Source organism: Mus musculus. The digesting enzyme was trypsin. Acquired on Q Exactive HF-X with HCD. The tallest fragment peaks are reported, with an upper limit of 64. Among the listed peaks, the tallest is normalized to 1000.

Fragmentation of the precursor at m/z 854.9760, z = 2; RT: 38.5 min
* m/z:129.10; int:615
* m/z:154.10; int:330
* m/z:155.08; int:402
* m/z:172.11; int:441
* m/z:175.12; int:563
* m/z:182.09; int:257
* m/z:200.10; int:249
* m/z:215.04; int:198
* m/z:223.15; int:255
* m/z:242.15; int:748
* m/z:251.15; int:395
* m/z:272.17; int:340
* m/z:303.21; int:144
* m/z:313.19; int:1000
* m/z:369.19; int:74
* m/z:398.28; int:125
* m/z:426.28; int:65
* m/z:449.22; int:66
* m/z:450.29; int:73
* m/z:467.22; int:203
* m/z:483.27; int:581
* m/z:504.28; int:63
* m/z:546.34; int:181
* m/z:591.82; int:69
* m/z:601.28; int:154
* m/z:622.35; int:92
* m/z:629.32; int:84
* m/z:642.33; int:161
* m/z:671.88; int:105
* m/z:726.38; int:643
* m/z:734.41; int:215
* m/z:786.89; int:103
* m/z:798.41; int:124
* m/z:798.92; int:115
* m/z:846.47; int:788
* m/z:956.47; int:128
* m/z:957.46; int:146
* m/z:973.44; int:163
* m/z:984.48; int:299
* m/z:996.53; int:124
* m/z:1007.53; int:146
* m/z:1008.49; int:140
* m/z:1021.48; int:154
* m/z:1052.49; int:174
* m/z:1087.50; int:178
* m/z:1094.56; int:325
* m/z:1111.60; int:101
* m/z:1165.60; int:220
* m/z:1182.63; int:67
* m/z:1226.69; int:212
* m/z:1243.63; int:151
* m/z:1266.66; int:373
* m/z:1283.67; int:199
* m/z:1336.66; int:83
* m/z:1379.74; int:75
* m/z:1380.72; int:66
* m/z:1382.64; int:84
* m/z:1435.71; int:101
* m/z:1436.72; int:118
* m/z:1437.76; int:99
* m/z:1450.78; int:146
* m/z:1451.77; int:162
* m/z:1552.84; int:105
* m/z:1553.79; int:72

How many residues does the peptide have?
It has 16 residues.

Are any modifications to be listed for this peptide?
No, none to report.

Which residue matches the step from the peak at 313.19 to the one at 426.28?
Spacing 113.09 -> leucine or isoleucine (L/I), residue mass 113.08.

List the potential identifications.
LQAITASSANLRPNPR
Certainty: 99%

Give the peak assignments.
172.11 (int(QA-CO)); 175.12 (y1); 200.10 (int(QA)); 242.15 (b2); 272.17 (y2); 313.19 (b3); 369.19 (y3-NH3); 398.28 (a4); 426.28 (b4); 483.27 (y4); 504.28 (y9-NH3 2+); 591.82 (y11 2+); 622.35 (y5-NH3); 734.41 (y14 2+); 846.47 (prec-NH3 2+); 1007.53 (y9-NH3); 1094.56 (y10-NH3); 1111.60 (y10); 1165.60 (y11-NH3); 1182.63 (y11); 1226.69 (b12); 1266.66 (y12-NH3); 1283.67 (y12); 1379.74 (y13-NH3); 1437.76 (b14); 1450.78 (y14-NH3); 1451.77 (y14-NH3 isotope)

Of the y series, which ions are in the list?
y1, y2, y4, y10, y11, y12 and y14.

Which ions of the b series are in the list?
b2, b3, b4, b12 and b14.